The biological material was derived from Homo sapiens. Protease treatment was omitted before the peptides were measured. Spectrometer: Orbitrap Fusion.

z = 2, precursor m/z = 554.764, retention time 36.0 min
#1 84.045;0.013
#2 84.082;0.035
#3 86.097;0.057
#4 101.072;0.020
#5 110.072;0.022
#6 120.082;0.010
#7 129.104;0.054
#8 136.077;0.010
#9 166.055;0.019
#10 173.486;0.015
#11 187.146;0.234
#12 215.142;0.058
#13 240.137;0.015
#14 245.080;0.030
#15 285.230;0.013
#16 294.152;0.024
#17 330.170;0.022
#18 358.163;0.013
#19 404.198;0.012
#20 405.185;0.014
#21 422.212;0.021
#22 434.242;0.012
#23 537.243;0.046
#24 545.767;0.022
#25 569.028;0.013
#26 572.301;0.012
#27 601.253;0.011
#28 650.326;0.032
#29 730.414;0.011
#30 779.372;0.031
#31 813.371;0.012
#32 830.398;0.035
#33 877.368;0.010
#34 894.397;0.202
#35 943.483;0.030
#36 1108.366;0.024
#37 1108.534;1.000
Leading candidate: TLDELDQKM[+15.9949]
Match probability: 99%
Not ruled out: none
Modifications: oxidation on M9 | Calculated monoisotopic mass: 1107.5118 Da | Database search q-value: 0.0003 | Precursor neutral mass: 1107.513 Da
Fragment matches:
ion	m/z
y1+	166.055
y2+	294.152
y3+	422.212
y4+	537.243
y5+	650.326
y6+	779.372
y7+	894.397
b2+	215.142
b3+	330.170
b5+	572.301
b8+	943.483
y3-H2O+	404.198
y3-NH3+	405.185
y7-CH4SO+	830.398
y7-NH3+	877.368
a2+	187.146
precursor-H2O++	545.767
precursor+	1108.534
int(LDE)	358.163
imm. E-H2O	84.045
imm. K-NH3	84.082
imm. L/I	86.097
imm. Q	101.072